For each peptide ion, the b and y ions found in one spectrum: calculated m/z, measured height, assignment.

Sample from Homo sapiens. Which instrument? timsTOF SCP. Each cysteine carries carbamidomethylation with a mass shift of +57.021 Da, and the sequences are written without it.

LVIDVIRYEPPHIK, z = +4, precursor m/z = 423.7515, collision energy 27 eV
397.256	59	y3
494.309	82	y4
540.339	18	b5
576.830	85	y9^2
591.361	26	y5
626.364	100	y10^2
683.878	78	y11^2

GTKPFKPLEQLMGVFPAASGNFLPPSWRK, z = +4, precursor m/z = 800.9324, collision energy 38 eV
159.076	7	b2
385.719	94	y6^2
531.293	35	b5
673.378	16	y5
685.879	56	b12^2
763.924	74	b14^2
770.431	49	y6
837.458	61	b15^2
837.941	100	y15^2
883.515	15	y7
915.986	82	y17^2
981.506	80	y18^2
1288.680	44	y11

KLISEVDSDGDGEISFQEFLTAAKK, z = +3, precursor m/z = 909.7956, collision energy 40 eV
346.245	85	y3
417.282	90	y4
518.330	81	y5
571.345	31	b5
631.414	73	y6
635.346	60	y11^2
670.413	35	b6
673.310	96	b13^2
729.852	100	b14^2
773.368	45	b15^2
778.482	49	y7
784.920	72	y14^2
907.525	78	y8
971.973	8	y18^2
975.452	8	b18^2
1035.583	59	y9
1143.542	56	y21^2
1216.569	48	b12
1269.684	41	y11
1345.612	45	b13

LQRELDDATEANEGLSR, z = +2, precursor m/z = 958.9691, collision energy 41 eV
432.257	69	y4
755.405	98	b6
870.432	8	b7
1047.506	64	y10
1162.533	28	y11
1171.559	100	b10

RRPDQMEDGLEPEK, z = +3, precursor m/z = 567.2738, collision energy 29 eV
373.208	98	y3
514.733	100	b8^2
524.237	69	y9^2
525.289	37	b4
543.243	25	b9^2
599.785	89	b10^2
664.307	56	b11^2
712.833	59	b12^2
787.383	74	y7
1175.525	43	y10

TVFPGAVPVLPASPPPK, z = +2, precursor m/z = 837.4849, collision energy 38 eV
573.303	94	b6
672.372	100	b7
693.393	73	y7
1002.598	75	y10
1326.778	78	y14

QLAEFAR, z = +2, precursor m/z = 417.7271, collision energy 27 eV
246.156	12	y2
393.224	42	y3
442.230	9	b4
522.267	38	y4
593.304	100	y5
706.388	12	y6

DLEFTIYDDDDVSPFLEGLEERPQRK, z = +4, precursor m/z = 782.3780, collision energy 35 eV
229.118	26	b2
358.161	81	b3
407.238	42	y6^2
505.229	64	b4
528.301	44	y8^2
556.812	46	y9^2
606.277	82	b5
621.333	74	y10^2
677.875	96	y11^2
719.361	45	b6
751.410	45	y12^2
799.936	91	y13^2
843.452	100	y14^2
882.424	37	b7
892.986	86	y15^2
950.500	42	y16^2
997.451	20	b8
1008.013	49	y17^2
1065.527	45	y18^2
1123.040	30	y19^2
1204.572	42	y20^2
1342.532	28	b11
1441.601	4	b12

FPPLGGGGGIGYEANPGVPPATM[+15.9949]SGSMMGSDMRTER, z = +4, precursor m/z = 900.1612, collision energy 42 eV
346.679	36	y5^2
455.265	39	b4
512.287	23	b5
683.351	46	b8
692.351	48	y5
807.378	45	y6
853.457	39	b10
910.478	11	b11
930.889	36	y17^2
951.431	51	y8
979.415	100	y18^2
1057.460	64	y20^2
1073.542	36	b12
1105.987	53	y21^2
1163.008	39	y22^2
1202.584	17	b13
1273.621	13	b14

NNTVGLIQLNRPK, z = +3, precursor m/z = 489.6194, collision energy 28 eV
330.141	68	b3
378.230	73	y6^2
400.267	34	y3
434.772	57	y7^2
486.231	36	b5
514.310	95	y4
519.825	72	y9^2
569.359	58	y10^2
599.315	47	b6
619.883	84	y11^2
627.394	100	y5
676.904	47	y12^2
755.452	48	y6
868.536	35	y7
1038.642	30	y9